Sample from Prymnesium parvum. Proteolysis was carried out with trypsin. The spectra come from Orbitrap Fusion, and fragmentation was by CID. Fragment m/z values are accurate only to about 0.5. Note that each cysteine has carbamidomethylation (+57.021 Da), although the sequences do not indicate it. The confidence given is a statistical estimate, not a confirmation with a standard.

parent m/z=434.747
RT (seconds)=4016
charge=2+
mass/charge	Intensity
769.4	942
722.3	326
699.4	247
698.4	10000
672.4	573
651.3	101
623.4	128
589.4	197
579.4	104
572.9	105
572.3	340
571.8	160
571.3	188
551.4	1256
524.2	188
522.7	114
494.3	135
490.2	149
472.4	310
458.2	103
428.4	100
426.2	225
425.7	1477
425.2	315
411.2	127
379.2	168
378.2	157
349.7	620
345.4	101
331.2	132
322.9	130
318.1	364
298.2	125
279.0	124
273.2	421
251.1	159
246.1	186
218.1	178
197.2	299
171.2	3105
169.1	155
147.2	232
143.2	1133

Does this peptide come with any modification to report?
No modification to report.

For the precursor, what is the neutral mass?
Using (m/z − 1.00728) × 2, the mass is 867.479 Da.

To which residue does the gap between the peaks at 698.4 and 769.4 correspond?
A residue mass of 71.0, that of alanine (A), matches the observed gap of 71.0.

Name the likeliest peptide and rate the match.
VAFGYLAK
Estimated probability: 99%
Alternative assignments: n/a

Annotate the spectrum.
143.2: a(2)
147.2: y(1)
171.2: b(2)
318.1: b(3)
349.7: y(6)(2+)
425.7: precursor-H2O(2+)
551.4: y(5)
698.4: y(6)
699.4: y(6) M+1
722.3: b(7)
769.4: y(7)

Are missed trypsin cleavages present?
No, none.

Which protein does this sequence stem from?
Uncharacterized protein (AB1Y20_009849, A0AB34K691), residues 97 to 104.

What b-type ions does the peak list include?
b2, b3 and b7.

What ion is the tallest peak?
m/z 698.4 is identified as y(6), representing the last 6 residues (FGYLAK), charge 1+.